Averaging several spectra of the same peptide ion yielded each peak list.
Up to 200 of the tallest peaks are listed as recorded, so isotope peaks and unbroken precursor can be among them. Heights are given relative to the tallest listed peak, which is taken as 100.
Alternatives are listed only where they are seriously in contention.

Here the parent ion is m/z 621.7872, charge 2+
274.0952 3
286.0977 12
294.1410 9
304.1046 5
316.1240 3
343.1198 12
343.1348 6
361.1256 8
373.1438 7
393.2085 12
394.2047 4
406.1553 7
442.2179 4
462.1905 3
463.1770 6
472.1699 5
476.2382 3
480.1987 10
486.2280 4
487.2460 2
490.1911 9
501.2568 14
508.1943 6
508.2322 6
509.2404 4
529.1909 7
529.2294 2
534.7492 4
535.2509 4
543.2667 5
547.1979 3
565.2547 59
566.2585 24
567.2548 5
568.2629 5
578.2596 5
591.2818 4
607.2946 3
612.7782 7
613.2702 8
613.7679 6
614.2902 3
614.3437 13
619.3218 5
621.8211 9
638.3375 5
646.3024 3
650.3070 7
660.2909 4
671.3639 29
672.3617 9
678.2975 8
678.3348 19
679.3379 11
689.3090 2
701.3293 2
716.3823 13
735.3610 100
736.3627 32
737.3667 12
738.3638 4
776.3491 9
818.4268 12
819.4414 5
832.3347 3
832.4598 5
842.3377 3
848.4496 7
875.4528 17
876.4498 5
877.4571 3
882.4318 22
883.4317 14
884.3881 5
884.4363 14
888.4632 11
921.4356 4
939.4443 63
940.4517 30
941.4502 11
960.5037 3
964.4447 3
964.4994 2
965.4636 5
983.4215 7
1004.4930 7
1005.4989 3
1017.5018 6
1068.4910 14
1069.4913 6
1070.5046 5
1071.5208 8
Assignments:
294.1410: y2
393.2085: y3
508.2322: y4
565.2547: y5
678.3348: y6
735.3610: y7
882.4318: y8
939.4443: y9
1068.4910: y10
534.7492: y10^2
578.2596: y11^2
304.1046: b3
361.1256: b4
508.1943: b5
678.2975: b7
501.2568: y5-CH4SO
614.3437: y6-CH4SO
671.3639: y7-CH4SO
818.4268: y8-CH4SO
875.4528: y9-CH4SO
921.4356: y9-H2O
1004.4930: y10-CH4SO
286.0977: b3-H2O
343.1198: b4-H2O
490.1911: b5-H2O
547.1979: b6-H2O
660.2909: b7-H2O
832.3347: b9-H2O
480.1987: a5
650.3070: a7
612.7782: parent-H2O^2
613.2702: parent-NH3^2
274.0952: SEG internal
394.2047: y3+i
509.2404: y4+i
535.2509: y10^2+i
566.2585: y5+i
567.2548: y5+2i
613.7679: parent-NH3^2+i
672.3617: y7-CH4SO+i
679.3379: y6+i
736.3627: y7+i
737.3667: y7+2i
738.3638: y7+3i
819.4414: y8-CH4SO+i
876.4498: y9-CH4SO+i
877.4571: y9-CH4SO+2i
883.4317: y8+i
884.4363: y8+2i
940.4517: y9+i
941.4502: y9+2i
1005.4989: y10-CH4SO+i
1069.4913: y10+i
1070.5046: y10+2i
Proposed peptide: SSEGFGLGDVM[Oxidation]K
Match confidence: high
Alternative assignments: none in contention
PTMs: oxidation on M11
Theoretical neutral mass: 1241.5598 Da
Intensity explained: 79%
Cleavages seen: 10 of 11
Residues the ladder does not order: M11-K12

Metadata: The material is from Zea mays. Fragmentation: CID.